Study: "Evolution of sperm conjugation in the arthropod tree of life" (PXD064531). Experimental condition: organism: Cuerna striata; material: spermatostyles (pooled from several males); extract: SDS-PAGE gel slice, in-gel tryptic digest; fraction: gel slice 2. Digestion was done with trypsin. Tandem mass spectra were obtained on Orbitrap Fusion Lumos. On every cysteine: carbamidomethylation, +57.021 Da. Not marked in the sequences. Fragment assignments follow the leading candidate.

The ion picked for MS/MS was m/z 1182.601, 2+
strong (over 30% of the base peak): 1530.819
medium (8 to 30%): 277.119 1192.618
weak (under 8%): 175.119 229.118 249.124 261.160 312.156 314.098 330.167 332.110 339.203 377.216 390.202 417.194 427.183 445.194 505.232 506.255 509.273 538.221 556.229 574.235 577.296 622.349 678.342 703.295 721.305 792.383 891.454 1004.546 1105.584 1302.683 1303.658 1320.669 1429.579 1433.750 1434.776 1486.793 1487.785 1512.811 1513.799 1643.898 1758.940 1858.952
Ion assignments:
175.119,y1
377.216,y3
506.255,y4
577.296,y5
678.342,y6
792.383,y7
891.454,y8
1004.546,y9
1105.584,y10
1192.618,y11
1320.669,y12
1433.750,y13
1530.819,y14
1643.898,y15
1758.940,y16
277.119,b2
390.202,b3
505.232,b4
721.305,b6
1858.952,b17
1302.683,y12-H2O
1303.658,y12-NH3
1512.811,y14-H2O
1513.799,y14-NH3
703.295,b6-H2O
249.124,a2
229.118,int LD
312.156,int LDT-H2O
314.098,int DTD-H2O
330.167,int LDT
332.110,int DTD
339.203,int PLQ
445.194,int LDTD
Call: FELDTDIPLQSTLVNTAETTR (prob. 99%)
Molecular formula: C102H166N26O38
From protein: Uncharacterized protein (g.22145, A0A1B6GCI3)
Location: 2619-2639
Neutral mass: 2363.187 Da
Order not fixed by the main ion series: F1-E2